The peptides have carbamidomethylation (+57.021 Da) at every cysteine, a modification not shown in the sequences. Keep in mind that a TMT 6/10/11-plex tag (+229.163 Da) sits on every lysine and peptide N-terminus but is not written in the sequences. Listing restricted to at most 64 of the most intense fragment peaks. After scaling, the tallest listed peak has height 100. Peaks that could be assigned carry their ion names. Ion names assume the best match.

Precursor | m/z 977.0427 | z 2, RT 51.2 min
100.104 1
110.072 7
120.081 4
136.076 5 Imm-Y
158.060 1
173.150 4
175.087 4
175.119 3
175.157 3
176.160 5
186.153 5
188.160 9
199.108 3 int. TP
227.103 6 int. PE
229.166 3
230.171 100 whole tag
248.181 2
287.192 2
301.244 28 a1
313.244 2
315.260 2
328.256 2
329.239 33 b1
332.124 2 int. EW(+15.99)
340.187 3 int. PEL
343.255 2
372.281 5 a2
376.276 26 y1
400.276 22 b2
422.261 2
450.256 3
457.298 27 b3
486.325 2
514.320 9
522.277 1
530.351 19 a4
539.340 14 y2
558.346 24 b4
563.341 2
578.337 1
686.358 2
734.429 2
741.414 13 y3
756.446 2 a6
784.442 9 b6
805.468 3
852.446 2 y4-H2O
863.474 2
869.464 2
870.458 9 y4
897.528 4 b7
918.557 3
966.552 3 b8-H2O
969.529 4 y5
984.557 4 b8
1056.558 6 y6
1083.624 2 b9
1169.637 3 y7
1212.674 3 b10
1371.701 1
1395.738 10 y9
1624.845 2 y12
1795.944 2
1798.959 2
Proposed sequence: VAGTPELSVEW(+15.99)YK (90%)
Precursor error: +2.4 ppm | Matched intensity: 80% | Bonds covered: 11 of 12 | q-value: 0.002 | Source protein: Titin (Ttn, A2ASS6) | Organism: Mus musculus | Precursor neutral mass: 1952.071 Da | Order not fixed by the main ion series: P5-E6

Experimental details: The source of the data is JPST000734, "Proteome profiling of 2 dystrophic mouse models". The sample under study is from Mus musculus. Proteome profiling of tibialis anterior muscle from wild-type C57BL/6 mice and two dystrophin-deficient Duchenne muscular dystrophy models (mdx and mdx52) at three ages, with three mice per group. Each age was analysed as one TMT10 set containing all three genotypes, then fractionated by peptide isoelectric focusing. Peptides were generated by digestion with trypsin. Acquisition details: instrument Q Exactive, fragmentation HCD.